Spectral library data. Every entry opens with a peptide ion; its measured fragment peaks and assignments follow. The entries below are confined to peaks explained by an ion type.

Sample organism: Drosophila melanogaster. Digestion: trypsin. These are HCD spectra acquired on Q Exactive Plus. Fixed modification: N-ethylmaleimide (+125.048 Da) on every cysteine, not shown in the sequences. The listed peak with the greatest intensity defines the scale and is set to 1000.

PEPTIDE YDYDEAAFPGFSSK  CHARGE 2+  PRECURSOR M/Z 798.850
120.08 [134] = immonium F / 129.10 [151] = y1-H2O / 136.08 [913] = immonium Y / 147.11 [73] = y1 /
234.15 [49] = y2 / 245.08 [86] = DE internal / 251.10 [250] = a2 / 279.10 [496] = b2 /
316.11 [113] = DEA internal / 321.18 [132] = y3 / 387.15 [52] = DEAA internal / 394.13 [69] = DYD internal /
408.14 [88] = YDE internal / 442.16 [49] = b3 / 468.25 [48] = y4 / 479.18 [55] = YDEA internal /
523.17 [52] = DYDE internal / 557.19 [100] = b4 / 604.31 [74] = y6-H2O / 622.32 [1000] = y6 /
769.39 [375] = y7 / 840.43 [334] = y8 / 911.46 [293] = y9 / 1022.50 [48] = y10-H2O /
1040.51 [151] = y10 / 1155.53 [177] = y11 / 1318.60 [99] = y12 / 1433.62 [58] = y13
P(correct): 99%

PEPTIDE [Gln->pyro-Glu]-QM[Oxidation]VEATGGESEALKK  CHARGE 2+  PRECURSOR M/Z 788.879
129.10 [299] = y1-H2O / 147.11 [313] = y1 / 259.07 [549] = b2 / 330.15 [226] = a3 /
358.14 [630] = b3 / 487.19 [538] = b4 / 610.31 [235] = y12^2 / 756.88 [1000] = precursor-CH4SO^2 /
779.88 [268] = precursor-H2O^2 / 861.46 [176] = y8 / 918.49 [741] = y9 / 1019.54 [664] = y10 /
1090.57 [474] = y11 / 1219.61 [228] = y12
P(correct): 99%